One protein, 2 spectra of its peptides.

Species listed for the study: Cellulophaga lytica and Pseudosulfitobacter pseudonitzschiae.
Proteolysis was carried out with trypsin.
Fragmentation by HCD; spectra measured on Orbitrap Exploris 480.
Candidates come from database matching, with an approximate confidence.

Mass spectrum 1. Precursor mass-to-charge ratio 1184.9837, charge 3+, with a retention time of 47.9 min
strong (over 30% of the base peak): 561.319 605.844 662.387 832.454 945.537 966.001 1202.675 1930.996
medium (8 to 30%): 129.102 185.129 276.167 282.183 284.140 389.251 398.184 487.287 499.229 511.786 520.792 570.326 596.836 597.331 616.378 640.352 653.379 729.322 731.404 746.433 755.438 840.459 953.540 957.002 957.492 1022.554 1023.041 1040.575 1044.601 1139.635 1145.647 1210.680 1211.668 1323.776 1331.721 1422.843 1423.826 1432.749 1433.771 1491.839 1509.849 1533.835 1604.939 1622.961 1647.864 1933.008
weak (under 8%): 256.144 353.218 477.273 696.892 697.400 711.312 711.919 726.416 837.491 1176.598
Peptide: IASSKPAANLSVALVSLPWNTTEGTVITDNIITR
Match confidence: 99%
Runners-up: -
Fragment assignments:
b2	185.129
internal PW-28	256.144
y2	276.167
internal PW	284.140
y3	389.251
internal PWN	398.184
b10^2	477.273
b5	487.287
internal PWNT	499.229
b11-18^2	511.786
b11^2	520.792
b12-18^2	561.319
b12^2	570.326
b13-18^2	596.836
b13-17^2	597.331
b13^2	605.844
y5	616.378
b14-18^2	653.379
b14^2	662.387
b15^2	711.919
b8	726.416
internal PWNTTE	729.322
y6	731.404
b16-18^2	746.433
b16^2	755.438
y7	832.454
b9	840.459
y8	945.537
b10	953.540
y17-18^2	957.002
y17-17^2	957.492
y17^2	966.001
y18^2	1022.554
b11	1040.575
y9	1044.601
b12	1139.635
y10	1145.647
y11	1202.675
b13	1210.680
b14	1323.776
y12	1331.721
b15	1422.843
y13	1432.749
b16-18	1491.839
b16	1509.849
b17-18	1604.939
b17	1622.961
y15	1647.864
y17	1930.996

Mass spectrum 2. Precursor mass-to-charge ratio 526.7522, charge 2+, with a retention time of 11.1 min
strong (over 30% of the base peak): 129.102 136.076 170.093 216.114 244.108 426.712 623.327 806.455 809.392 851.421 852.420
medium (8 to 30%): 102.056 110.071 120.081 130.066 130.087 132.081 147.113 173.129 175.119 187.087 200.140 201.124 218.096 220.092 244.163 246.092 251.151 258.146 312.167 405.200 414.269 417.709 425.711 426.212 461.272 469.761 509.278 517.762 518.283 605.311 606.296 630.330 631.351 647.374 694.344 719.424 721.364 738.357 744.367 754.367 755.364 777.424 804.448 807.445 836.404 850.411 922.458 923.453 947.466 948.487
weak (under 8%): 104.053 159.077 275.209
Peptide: GWADPQNHK
Match confidence: 99%
Runners-up: -
Fragment assignments:
imm. H	110.071
y1-18	129.102
y1-17	130.087
y1	147.113
a2	216.114
b2	244.108
y5^2	312.167
y7^2	405.200
y5-17	606.296
y5	623.327
y6	738.357
y7	809.392

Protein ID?
Xaa-Pro dipeptidyl-peptidase (Celly_2678, F0RAD2, Cellulophaga lytica).

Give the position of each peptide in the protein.
IASSKPAANLSVALVSLPWNTTEGTVITDNIITR (493-526), GWADPQNHK (527-535).

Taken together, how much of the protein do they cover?
That is 43 of 614 residues, so 7%.